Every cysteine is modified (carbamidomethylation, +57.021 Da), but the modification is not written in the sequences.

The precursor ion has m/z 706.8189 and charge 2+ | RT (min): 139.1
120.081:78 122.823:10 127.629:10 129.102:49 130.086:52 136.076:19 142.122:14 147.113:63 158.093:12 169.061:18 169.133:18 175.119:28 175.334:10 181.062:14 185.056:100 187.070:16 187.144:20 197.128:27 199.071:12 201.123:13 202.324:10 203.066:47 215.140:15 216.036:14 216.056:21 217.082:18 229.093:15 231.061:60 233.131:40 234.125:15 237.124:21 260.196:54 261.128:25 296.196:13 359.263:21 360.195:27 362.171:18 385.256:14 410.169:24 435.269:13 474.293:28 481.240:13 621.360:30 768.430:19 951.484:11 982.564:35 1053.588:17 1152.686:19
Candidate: DDEGNNFFDVLK, probability 0.99
Molecular formula: C62H89N15O23
Precursor error: -1.6 ppm
Intensity explained: 44%
Cleavages seen: 7 of 11
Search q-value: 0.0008
Species: Proteus mirabilis
Neutral mass: 1411.623 Da
Residues the ladder does not order: E3-N6
Peak identities: 147.113 [y(1) +K], 260.196 [y(2) +L], 359.263 [y(3) +V], 474.293 [y(4) +D], 621.360 [y(5) +F], 768.430 [y(6) +F], 231.061 [b(2) +DD], 129.102 [y(1)-H2O], 130.086 [y(1)-NH3], 203.066 [a(2)], 362.171 [internal FDV], 410.169 [internal FFD], 120.081 [immonium F]

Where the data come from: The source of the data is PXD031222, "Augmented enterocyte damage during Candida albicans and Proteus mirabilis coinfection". Organisms in this study: Candida albicans and Proteus mirabilis HI4320. Recorded for this sample: strain: HI4320; medium: KBM cell culture medium; treatment: none (unconditioned medium); time: 5 h. Digestion of the proteins employed trypsin. MS used: Q Exactive HF.